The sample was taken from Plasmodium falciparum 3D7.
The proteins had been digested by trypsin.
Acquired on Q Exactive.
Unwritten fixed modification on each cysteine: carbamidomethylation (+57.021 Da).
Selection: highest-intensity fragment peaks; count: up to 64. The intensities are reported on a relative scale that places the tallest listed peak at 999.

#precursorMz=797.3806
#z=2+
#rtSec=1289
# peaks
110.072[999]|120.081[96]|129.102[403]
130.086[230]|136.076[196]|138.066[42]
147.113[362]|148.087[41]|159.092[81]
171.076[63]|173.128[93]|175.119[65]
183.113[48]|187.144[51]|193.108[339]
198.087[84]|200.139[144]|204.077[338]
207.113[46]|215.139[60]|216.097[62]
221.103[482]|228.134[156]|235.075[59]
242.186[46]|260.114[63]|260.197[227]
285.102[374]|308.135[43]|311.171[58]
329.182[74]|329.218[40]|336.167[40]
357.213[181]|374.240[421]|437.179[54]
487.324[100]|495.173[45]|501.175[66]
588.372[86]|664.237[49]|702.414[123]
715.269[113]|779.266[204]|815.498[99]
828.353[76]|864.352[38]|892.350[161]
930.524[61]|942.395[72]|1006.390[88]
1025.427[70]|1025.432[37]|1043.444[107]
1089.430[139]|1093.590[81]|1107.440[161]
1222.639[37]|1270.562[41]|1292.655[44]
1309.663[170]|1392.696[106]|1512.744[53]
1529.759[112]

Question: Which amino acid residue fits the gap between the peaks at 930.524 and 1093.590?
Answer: The difference is 163.066, which corresponds to tyrosine (Y), residue mass 163.063.

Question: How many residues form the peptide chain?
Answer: Residue count: 13.

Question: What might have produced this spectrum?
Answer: HM(+15.99)SEYDINTINLK
P(correct): 99%

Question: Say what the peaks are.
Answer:
  147.113 y1+
  260.197 y2+
  374.240 y3+
  487.324 y4+
  588.372 y5+
  702.414 y6+
  815.498 y7+
  930.524 y8+
  1093.590 y9+
  1222.639 y10+
  1309.663 y11+
  285.102 b2+
  501.175 b4+
  664.237 b5+
  779.266 b6+
  892.350 b7+
  1006.390 b8+
  1107.440 b9+
  129.102 y1-H2O+
  130.086 y1-NH3+
  242.186 y2-H2O+
  357.213 y3-NH3+
  1392.696 y12-CH4SO+
  221.103 b2-CH4SO+
  308.135 b3-CH4SO+
  437.179 b4-CH4SO+
  715.269 b6-CH4SO+
  828.353 b7-CH4SO+
  942.395 b8-CH4SO+
  1043.444 b9-CH4SO+
  1089.430 b9-H2O+
  1270.562 b11-CH4SO+
  864.352 a7+
  187.144 int TI-CO
  198.087 int NT-H2O
  200.139 int IN-CO
  215.139 int TI
  216.097 int NT
  228.134 int IN
  235.075 int M(+15.99)S
  311.171 int INT-H2O
  329.182 int INT
  495.173 int SEYD
  110.072 imm H
  136.076 imm Y

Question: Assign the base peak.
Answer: Ion imm H is the peak at m/z 110.072: the immonium ion of histidine.